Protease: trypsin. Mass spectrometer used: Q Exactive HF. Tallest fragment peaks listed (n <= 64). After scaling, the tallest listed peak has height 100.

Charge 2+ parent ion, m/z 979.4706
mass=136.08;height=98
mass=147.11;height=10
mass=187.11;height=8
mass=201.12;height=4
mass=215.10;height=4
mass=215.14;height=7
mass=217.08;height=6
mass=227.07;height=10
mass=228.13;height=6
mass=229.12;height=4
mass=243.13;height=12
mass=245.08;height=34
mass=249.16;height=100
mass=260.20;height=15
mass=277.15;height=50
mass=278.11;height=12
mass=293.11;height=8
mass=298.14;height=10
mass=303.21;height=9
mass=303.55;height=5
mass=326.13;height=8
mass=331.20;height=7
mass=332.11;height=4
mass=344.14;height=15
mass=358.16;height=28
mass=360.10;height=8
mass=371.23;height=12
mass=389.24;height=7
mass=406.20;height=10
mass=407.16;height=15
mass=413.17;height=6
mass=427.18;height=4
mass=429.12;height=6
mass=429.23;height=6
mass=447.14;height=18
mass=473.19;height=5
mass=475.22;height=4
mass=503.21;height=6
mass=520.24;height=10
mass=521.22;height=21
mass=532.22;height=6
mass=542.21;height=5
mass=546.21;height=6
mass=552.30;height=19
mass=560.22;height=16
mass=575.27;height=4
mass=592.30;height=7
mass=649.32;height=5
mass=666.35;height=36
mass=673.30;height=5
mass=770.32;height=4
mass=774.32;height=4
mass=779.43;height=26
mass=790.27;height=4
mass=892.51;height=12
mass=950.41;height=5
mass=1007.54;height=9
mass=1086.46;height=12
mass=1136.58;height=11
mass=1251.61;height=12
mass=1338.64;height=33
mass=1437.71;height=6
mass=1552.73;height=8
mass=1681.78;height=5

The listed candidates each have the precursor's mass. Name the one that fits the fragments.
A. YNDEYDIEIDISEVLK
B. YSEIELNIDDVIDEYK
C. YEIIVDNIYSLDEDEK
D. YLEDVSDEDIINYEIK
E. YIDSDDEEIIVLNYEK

D, peptide YLEDVSDEDIINYEIK.

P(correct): 0.99
Annotated peaks: 249.16 (a2), 136.08 (Imm-Y), 277.15 (b2), 666.35 (y5), 245.08 (internal-ED), 1338.64 (y11), 358.16 (internal-LED), 779.43 (y6), 521.22 (b4), 552.30 (y4), 447.14 (internal-SDED), 260.20 (y2), 344.14 (internal-EDV), 407.16 (internal-NYE), 243.13 (internal-LE), 371.23 (y3-H2O), 278.11 (internal-NY), 892.51 (y7), 1251.61 (y10), 1136.58 (y9), 147.11 (y1), 227.07 (internal-ED-H2O), 406.20 (b3), 520.24 (internal-INYE), 1007.54 (y8), 326.13 (internal-EDV-H2O), 187.11 (internal-VS), 293.11 (internal-YE), 1552.73 (y13), 360.10 (internal-DED), 389.24 (y3), 215.14 (internal-LE-CO), 217.08 (internal-ED-CO), 228.13 (internal-IN), 503.21 (b4-H2O), 1437.71 (y12), 649.32 (y5-NH3), 1681.78 (y14), 473.19 (internal-DEDI), 215.10 (internal-DV), 229.12 (internal-DI), 201.12 (internal-DI-CO), 332.11 (internal-SDE)